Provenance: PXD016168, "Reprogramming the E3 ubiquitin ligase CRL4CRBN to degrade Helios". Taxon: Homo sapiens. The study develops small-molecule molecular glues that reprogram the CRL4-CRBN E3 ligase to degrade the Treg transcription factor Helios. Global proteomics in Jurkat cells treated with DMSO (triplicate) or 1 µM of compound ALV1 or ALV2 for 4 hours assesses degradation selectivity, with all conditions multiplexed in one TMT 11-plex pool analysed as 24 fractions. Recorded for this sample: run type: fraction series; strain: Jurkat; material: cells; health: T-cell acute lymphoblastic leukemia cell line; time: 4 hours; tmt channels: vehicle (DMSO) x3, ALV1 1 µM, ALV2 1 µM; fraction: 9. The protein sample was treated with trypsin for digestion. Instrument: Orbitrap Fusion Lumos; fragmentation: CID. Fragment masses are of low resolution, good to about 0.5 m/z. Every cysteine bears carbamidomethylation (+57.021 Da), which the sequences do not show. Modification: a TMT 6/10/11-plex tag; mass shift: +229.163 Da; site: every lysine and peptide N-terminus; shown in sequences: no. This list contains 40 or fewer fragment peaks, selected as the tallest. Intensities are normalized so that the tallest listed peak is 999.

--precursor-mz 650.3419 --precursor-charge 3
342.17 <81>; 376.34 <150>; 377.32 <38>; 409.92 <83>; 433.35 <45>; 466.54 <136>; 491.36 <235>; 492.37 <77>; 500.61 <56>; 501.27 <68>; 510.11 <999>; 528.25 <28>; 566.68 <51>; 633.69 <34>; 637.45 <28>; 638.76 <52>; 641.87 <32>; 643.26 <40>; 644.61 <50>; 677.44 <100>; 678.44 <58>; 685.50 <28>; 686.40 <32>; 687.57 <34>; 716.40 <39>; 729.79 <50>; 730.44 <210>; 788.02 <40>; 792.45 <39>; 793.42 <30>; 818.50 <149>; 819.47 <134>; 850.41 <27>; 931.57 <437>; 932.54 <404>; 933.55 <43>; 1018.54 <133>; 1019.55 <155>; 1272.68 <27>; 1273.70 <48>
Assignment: LMSQELPEDWDK
ID confidence: almost certain
Chemical formula: C81[13C]8H139N17[15N]2O27S | Monoisotopic mass: 1948.0018 Da | Mass error: +1.1 ppm | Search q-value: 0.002 | From protein: Protein disulfide-isomerase (P4HB, P07237) | Residues: 355-366 | Cleavage: one end was not made by the enzyme | Order not shown by the fragments: L1-E5, P7-E8
Fragment matches: y6++ (510.11) | b6+ (931.57) | y2+ (491.36) | y1+ (376.34) | b5+ (818.50) | b6++ (466.54) | y6+ (1018.54) | y3+ (677.44) | b5++ (409.92) | y2+ isotope (492.37) | y3+ isotope (678.44) | y4+ (792.45) | y1+ isotope (377.32) | b9+ (1272.68)